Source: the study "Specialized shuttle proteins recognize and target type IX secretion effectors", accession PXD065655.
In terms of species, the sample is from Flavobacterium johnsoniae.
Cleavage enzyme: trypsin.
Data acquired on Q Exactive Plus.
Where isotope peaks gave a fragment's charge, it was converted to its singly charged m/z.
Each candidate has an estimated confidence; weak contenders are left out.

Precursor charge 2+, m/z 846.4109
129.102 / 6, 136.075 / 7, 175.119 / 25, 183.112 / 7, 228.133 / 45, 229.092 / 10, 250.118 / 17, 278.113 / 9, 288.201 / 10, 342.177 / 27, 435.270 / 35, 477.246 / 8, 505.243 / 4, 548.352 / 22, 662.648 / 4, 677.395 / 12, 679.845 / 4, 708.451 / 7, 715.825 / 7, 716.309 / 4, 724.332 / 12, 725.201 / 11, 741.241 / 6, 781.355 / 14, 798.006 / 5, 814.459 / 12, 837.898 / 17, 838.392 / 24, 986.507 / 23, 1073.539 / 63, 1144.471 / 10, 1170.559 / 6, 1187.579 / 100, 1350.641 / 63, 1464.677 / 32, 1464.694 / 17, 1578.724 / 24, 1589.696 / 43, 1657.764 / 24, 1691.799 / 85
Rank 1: LNNYNSGS[+27.9949]HEIFLR [fairly confident]
PTMs: formylation on S8
Chemical formula: C74H110N22O24
Monoisotopic mass: 1690.8063 Da
Error: +0.5 ppm
Matched intensity: 71%
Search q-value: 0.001
Ion assignments:
m/z 136.075: immonium Y
m/z 175.119: y1
m/z 228.133: b2
m/z 229.092: internal NN
m/z 250.118: internal NY-CO
m/z 278.113: internal NY
m/z 288.201: y2
m/z 342.177: b3
m/z 435.270: y3
m/z 477.246: a4
m/z 505.243: b4
m/z 548.352: y4
m/z 677.395: y5
m/z 724.332: y12-NH3^2+
m/z 781.355: y13-NH3^2+
m/z 814.459: y6
m/z 837.898: precursor-NH3^2+
m/z 838.392: precursor-NH3^2+ isotope
m/z 986.507: y8
m/z 1073.539: y9
m/z 1144.471: b10
m/z 1170.559: y10-NH3
m/z 1187.579: y10
m/z 1350.641: y11
m/z 1464.694: y12
m/z 1578.724: y13